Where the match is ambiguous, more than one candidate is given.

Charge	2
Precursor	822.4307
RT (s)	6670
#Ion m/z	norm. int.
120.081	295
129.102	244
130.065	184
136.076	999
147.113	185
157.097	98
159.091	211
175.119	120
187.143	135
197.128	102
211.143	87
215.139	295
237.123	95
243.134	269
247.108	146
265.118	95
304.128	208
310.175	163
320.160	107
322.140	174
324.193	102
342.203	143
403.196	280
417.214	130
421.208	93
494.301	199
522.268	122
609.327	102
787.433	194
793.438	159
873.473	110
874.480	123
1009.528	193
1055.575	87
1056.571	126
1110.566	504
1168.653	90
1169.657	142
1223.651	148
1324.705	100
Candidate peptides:
1) VGYTITTDALDALYK	99%
Modified residues: none
Molecular formula: C75H118N16O25
Monoisotopic mass: 1642.8454 Da
Mass error: +0.9 ppm
Explained intensity: 66%
Cleavages seen: 10 of 14
Fragment annotation: Y immonium at 136.076; y10 at 1110.566; int. TI at 215.139; b4-H2O at 403.196; a2 at 129.102; int. GYT-H2O at 304.128; y4 at 494.301; y9 at 1009.528; y1 at 147.113; int. GYT at 322.140; y2 at 310.175; y7 at 793.438; y11 at 1223.651; int. YT-H2O at 247.108; int. TI-CO at 187.143; b3 at 320.160; y5 at 609.327; int. TI-H2O at 197.128; y12 at 1324.705; b2 at 157.097; int. YT at 265.118; int. YT-CO at 237.123; b4 at 421.208

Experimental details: The sample originates from Glycine max. Experimental condition: material: leaf; setting: growth chamber, vermiculite; time: 28 days after planting. The peptides result from digestion with trypsin. MS used: Q Exactive HF.